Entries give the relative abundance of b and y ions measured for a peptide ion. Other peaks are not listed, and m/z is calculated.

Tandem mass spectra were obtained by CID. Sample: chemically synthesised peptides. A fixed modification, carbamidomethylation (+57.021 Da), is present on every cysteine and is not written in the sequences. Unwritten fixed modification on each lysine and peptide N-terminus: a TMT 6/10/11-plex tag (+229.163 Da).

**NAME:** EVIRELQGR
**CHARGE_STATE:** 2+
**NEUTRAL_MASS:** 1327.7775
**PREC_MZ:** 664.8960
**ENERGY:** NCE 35
            #           m/z    Intensität     Zuordnung
            1       232.140            43            y2
            2       301.666            43        y5(2+)
            3       359.213           404            b1
            4       360.199           106            y3
            5       364.237            43        b4(2+)
            6       379.717            64        y6(2+)
            7       428.758           106        b5(2+)
            8       436.259            43        y7(2+)
            9       458.281           255            b2
           10       473.283          1000            y4
           11       485.300           766        b6(2+)
           12       549.329           213        b7(2+)
           13       571.365           213            b3
           14       577.840           575        b8(2+)
           15       602.326           489            y5
           16       727.466           362            b4
           17       758.427            85            y6
           18       856.509           617            b5
           19       871.511           149            y7
           20       969.593           106            b6
           21       970.579           298            y8
           22      1097.652           106            b7
           23      1154.673           426            b8

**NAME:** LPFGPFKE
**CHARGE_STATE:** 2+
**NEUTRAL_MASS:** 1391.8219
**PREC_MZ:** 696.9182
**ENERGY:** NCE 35
            #           m/z    Intensität     Zuordnung
            1       343.254           450            b1
            2       375.223            10        y4(2+)
            3       403.734            10        y5(2+)
            4       440.307            10            b2
            5       505.318            30            y2
            6       525.795            90        y7(2+)
            7       587.375            50            b3
            8       623.392           140        b7(2+)
            9       644.397            60            b4
           10       652.387            10            y3
           11       749.440           100            y4
           12       806.461           130            y5
           13       953.529            40            y6
           14      1050.582          1000            y7

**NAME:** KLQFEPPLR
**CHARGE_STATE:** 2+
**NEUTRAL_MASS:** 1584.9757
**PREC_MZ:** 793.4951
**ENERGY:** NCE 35
            #           m/z    Intensität     Zuordnung
            1       385.256            10            y3
            2       482.309           800            y4
            3       488.323            10        b4(2+)
            4       552.845            50        b5(2+)
            5       587.428           120            b1
            6       601.371           100        b6(2+)
            7       611.351            10            y5
            8       649.897            20        b7(2+)
            9       700.512            50            b2
           10       706.439            40        b8(2+)
           11       758.420            30            y6
           12       828.571            80            b3
           13       886.478            40            y7
           14       975.639           110            b4
           15       999.562           100            y8
           16      1104.682          1000            b5
           17      1201.734            10            b6
           18      1411.871            50            b8

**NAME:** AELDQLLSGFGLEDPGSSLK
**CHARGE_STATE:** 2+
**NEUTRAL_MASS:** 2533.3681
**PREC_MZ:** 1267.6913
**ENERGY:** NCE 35
            #           m/z    Intensität     Zuordnung
            1       376.276            40            y1
            2       430.250            40            b2
            3       489.360            20            y2
            4       543.334            20            b3
            5       576.392            30            y3
            6       658.361           240            b4
            7       663.424            30            y4
            8       720.445            30            y5
            9       761.901            10       y13(2+)
           10       786.419           120            b5
           11       817.498          1000            y6
           12       818.443           440       y14(2+)
           13       874.985            20       y15(2+)
           14       899.504           140            b6
           15       932.525            60            y7
           16      1012.588           160            b7
           17      1061.568            40            y8
           18      1099.620           110            b8
           19      1156.641            60            b9
           20      1174.652            20            y9
           21      1231.673           160           y10
           22      1303.710            80           b10
           23      1360.731            30           b11
           24      1378.742            50           y11
           25      1435.763            70           y12
           26      1473.815            40           b12
           27      1522.795           100           y13
           28      1602.858            40           b13
           29      1635.879            50           y14
           30      1717.885           380           b14
           31      1748.963            20           y15
           32      1877.022            30           y16

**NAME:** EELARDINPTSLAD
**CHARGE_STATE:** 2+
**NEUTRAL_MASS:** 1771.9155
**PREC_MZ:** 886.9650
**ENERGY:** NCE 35
            #           m/z    Intensität     Zuordnung
            1       359.213            93            b1
            2       488.255           167            b2
            3       585.819           148        b8(2+)
            4       586.799           389       y11(2+)
            5       601.339            74            b3
            6       603.298           222            y6
            7       634.346           111        b9(2+)
            8       643.341            74       y12(2+)
            9       672.377            74            b4
           10       684.870           370       b10(2+)
           11       707.862            19       y13(2+)
           12       717.341            37            y7
           13       728.386          1000       b11(2+)
           14       828.478            56            b5
           15       830.425           685            y8
           16       943.505           278            b6
           17       945.452           130            y9
           18      1056.589           111            b7
           19      1101.553            37           y10
           20      1170.632           352            b8
           21      1172.591           370           y11
           22      1285.675            56           y12
           23      1414.717            19           y13

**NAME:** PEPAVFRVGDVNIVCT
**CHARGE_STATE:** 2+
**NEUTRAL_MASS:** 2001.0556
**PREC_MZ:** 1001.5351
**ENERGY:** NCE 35
            #           m/z    Intensität     Zuordnung
            1       327.223            10            b1
            2       379.165            10            y3
            3       456.266           380            b2
            4       553.318            20            b3
            5       563.335            10        b8(2+)
            6       591.845            20        b9(2+)
            7       624.355            80            b4
            8       640.327            20       y11(2+)
            9       649.359          1000       b10(2+)
           10       689.861            10       y12(2+)
           11       698.893            50       b11(2+)
           12       705.360            20            y6
           13       723.424           140            b5
           14       725.380            10       y13(2+)
           15       755.914           390       b12(2+)
           16       773.906            20       y14(2+)
           17       812.456           380       b13(2+)
           18       820.387            20            y7
           19       838.427            10       y15(2+)
           20       861.991           440       b14(2+)
           21       870.492           120            b6
           22       877.408            10            y8
           23       942.006           260       b15(2+)
           24       976.477            10            y9
           25      1026.593            40            b7
           26      1125.662            30            b8
           27      1132.578            40           y10
           28      1182.683            20            b9
           29      1279.646            80           y11
           30      1297.710           180           b10
           31      1378.715            40           y12
           32      1396.779            40           b11
           33      1449.752            20           y13
           34      1510.822            40           b12
           35      1546.805           440           y14
           36      1623.906            50           b13
           37      1675.847            10           y15
           38      1722.974            60           b14

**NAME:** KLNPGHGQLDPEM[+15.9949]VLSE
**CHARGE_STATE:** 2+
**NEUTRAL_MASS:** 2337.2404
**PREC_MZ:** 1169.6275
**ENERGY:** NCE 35
            #           m/z    Intensität     Zuordnung
            1       587.428            70            b1
            2       645.888            35        b8(2+)
            3       700.512            58            b2
            4       702.430            35        b9(2+)
            5       759.943           291       b10(2+)
            6       814.555           256            b3
            7       820.376           244            y7
            8       872.991           140       b12(2+)
            9       935.403            23            y8
           10       946.509           116       b13(2+)
           11       968.629            47            b5
           12       996.043           128       b14(2+)
           13      1052.585           209       b15(2+)
           14      1096.101            70       b16(2+)
           15      1105.688           279            b6
           16      1233.567            23           y11
           17      1290.768            70            b8
           18      1370.626            23           y12
           19      1403.852            93            b9
           20      1518.879          1000           b10
           21      1524.700            81           y14
           22      1638.743            12           y15
           23      1744.975            12           b12
           24      1751.827            12           y16

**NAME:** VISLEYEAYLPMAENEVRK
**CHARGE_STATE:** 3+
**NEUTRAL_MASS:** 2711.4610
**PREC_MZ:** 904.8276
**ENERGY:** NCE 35
            #           m/z    Intensität     Zuordnung
            1       316.226            50        y3(2+)
            2       329.239           190            b1
            3       376.276           180            y1
            4       437.769           140        y5(2+)
            5       442.323           200            b2
            6       502.290            20        y6(2+)
            7       529.355           170            b3
            8       532.377            90            y2
            9       537.809            40        y7(2+)
           10       603.329            30        y8(2+)
           11       631.445            70            y3
           12       642.439           190            b4
           13       651.856           770        y9(2+)
           14       708.398           280       y10(2+)
           15       760.488            40            y4
           16       771.481           730            b5
           17       789.929           180       y11(2+)
           18       825.448           430       y12(2+)
           19       874.531           160            y5
           20       889.969           180       y13(2+)
           21       934.545           180            b6
           22       971.501           430       y14(2+)
           23      1003.573            80            y6
           24      1036.022           170       y15(2+)
           25      1063.587           240            b7
           26      1074.610           110            y7
           27      1092.564           170       y16(2+)
           28      1134.624           410            b8
           29      1136.080           500       y17(2+)
           30      1169.104            70       b18(2+)
           31      1192.622           540       y18(2+)
           32      1205.651            70            y8
           33      1297.688           240            b9
           34      1302.704          1000            y9
           35      1410.772           150           b10
           36      1415.788           130           y10
           37      1578.851            60           y11
           38      1649.888            30           y12
           39      1778.931            10           y13

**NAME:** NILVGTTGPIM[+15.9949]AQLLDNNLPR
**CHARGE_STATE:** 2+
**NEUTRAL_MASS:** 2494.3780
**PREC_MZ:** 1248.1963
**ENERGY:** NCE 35
            #           m/z    Intensität     Zuordnung
            1       457.297           412            b2
            2       499.299           118            y4
            3       570.381           706            b3
            4       613.342          1000            y5
            5       669.450           824            b4
            6       726.471           235            b5
            7       728.369           235            y6
            8       784.417            59       y14(2+)
            9       827.519           294            b6
           10       841.453           294            y7
           11       928.567           471            b7
           12       954.537           235            y8
           13       963.509            59       y18(2+)
           14       985.588           353            b8
           15      1076.593           177       y20(2+)
           16      1082.595           118            y9
           17      1153.632           177           y10
           18      1195.725           294           b10
           19      1300.668           118           y11
           20      1342.760           118           b11
           21      1413.752           118           y12
           22      1510.805           294           y13
           23      1541.856           118           b13
           24      1567.826           529           y14
           25      1654.940           177           b14
           26      1668.874           294           y15
           27      1768.024           177           b15
           28      1769.921           118           y16
           29      1826.943           706           y17
           30      1883.051           412           b16
           31      1926.011           177           y18

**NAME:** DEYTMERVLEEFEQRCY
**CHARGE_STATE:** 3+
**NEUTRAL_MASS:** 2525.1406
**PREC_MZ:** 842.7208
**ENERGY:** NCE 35
            #           m/z    Intensität     Zuordnung
            1       342.112            30            y2
            2       345.197           110            b1
            3       474.240            90            b2
            4       498.213            30            y3
            5       577.771           140        b7(2+)
            6       626.271           510            y4
            7       627.305           150        b8(2+)
            8       637.303            80            b3
            9       683.847           150        b9(2+)
           10       686.814            20       y10(2+)
           11       738.351           160            b4
           12       748.369           540       b10(2+)
           13       755.314            60            y5
           14       764.864           360       y11(2+)
           15       812.890           460       b11(2+)
           16       829.386            20       y12(2+)
           17       869.391           120            b5
           18       886.424           260       b12(2+)
           19       894.906            30       y13(2+)
           20       902.383           190            y6
           21       945.430            70       y14(2+)
           22       950.945          1000       b13(2+)
           23       998.434           180            b6
           24      1014.975           100       b14(2+)
           25      1026.961           260       y15(2+)
           26      1031.425           260            y7
           27      1091.483           310       y16(2+)
           28      1093.025           120       b15(2+)
           29      1154.535            10            b7
           30      1160.468           100            y8
           31      1253.603            20            b8
           32      1273.552           100            y9
           33      1372.620            70           y10
           34      1528.721            20           y11

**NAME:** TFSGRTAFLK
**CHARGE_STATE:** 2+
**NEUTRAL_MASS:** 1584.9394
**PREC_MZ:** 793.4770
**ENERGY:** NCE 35
            #           m/z    Intensität     Zuordnung
            1       331.218           190            b1
            2       376.276           889            y1
            3       440.248            63        b6(2+)
            4       475.766            48        b7(2+)
            5       478.286           159            b2
            6       482.811            16        y6(2+)
            7       489.360           381            y2
            8       511.321           111        y7(2+)
            9       549.301            95        b8(2+)
           10       554.837           127        y8(2+)
           11       565.318           238            b3
           12       605.843           365        b9(2+)
           13       622.340            79            b4
           14       628.372           190        y9(2+)
           15       636.428           317            y3
           16       707.465           651            y4
           17       778.441           810            b5
           18       808.513           444            y5
           19       879.489            95            b6
           20       950.526           206            b7
           21       964.614            48            y6
           22      1021.636           127            y7
           23      1097.594           381            b8
           24      1108.668           238            y8
           25      1210.678          1000            b9
           26      1255.736           270            y9

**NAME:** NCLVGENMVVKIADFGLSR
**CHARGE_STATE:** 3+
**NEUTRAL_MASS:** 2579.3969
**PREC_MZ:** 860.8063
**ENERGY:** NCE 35
            #           m/z    Intensität     Zuordnung
            1       344.213            20            b1
            2       432.257            10            y4
            3       504.244            30            b2
            4       579.325           500            y5
            5       617.328            50            b3
            6       618.369            50        y9(2+)
            7       667.903            40       y10(2+)
            8       694.352            30            y6
            9       716.396            90            b4
           10       717.438            50       y11(2+)
           11       765.389            70            y7
           12       773.418            30            b5
           13       782.958            20       y12(2+)
           14       839.979           250       y13(2+)
           15       878.473            40            y8
           16       902.460            40            b6
           17       904.501            20       y14(2+)
           18       908.515            70       b12(2+)
           19       933.011            80       y15(2+)
           20       944.033            60       b13(2+)
           21       982.545            40       y16(2+)
           22      1001.547          1000       b14(2+)
           23      1016.503            30            b7
           24      1039.088            50       y17(2+)
           25      1075.081            20       b15(2+)
           26      1103.592            40       b16(2+)
           27      1119.103            30       y18(2+)
           28      1147.544            20            b8
           29      1160.134            40       b17(2+)
           30      1203.650            60       b18(2+)
           31      1235.731            30            y9
           32      1246.612            20            b9
           33      1334.799            20           y10
           34      1345.681            20           b10
           35      1564.908            20           y12